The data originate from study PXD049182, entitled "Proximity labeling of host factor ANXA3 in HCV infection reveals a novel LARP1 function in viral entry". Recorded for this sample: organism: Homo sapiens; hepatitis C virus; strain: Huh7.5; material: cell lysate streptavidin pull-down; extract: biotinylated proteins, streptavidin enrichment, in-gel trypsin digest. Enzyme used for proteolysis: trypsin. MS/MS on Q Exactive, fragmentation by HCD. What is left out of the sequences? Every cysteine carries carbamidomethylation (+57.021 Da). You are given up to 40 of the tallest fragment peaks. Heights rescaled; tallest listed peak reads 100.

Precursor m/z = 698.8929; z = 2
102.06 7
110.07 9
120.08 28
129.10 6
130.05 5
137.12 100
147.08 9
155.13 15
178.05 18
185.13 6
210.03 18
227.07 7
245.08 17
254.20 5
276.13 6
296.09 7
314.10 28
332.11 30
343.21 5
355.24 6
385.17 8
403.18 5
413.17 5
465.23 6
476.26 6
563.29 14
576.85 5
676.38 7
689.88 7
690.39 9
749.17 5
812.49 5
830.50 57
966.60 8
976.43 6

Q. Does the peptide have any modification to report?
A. Yes. Reportable: a heavy SILAC label on K5 and a heavy SILAC label on K13.

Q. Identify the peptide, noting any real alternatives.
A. EDSVK(+8)PGAHLTVK(+8) (prob. 0.99)

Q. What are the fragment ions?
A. y(1)-H2O at 137.12, y(8) at 830.50, b(3) at 332.11, b(3)-H2O at 314.10, b(2) at 245.08, y(1) at 155.13, b(11)-H2O^2 at 563.29, prec-H2O^2 13C at 690.39, immonium H at 110.07, y(9) at 966.60, prec-H2O^2 at 689.88, a(1) at 102.06, b(2)-H2O at 227.07, b(9)^2 at 465.23, y(3) at 355.24, int(PGAHL) at 476.26, y(8)-H2O at 812.49, y(2) at 254.20, y(11)^2 at 576.85, b(4)-H2O at 413.17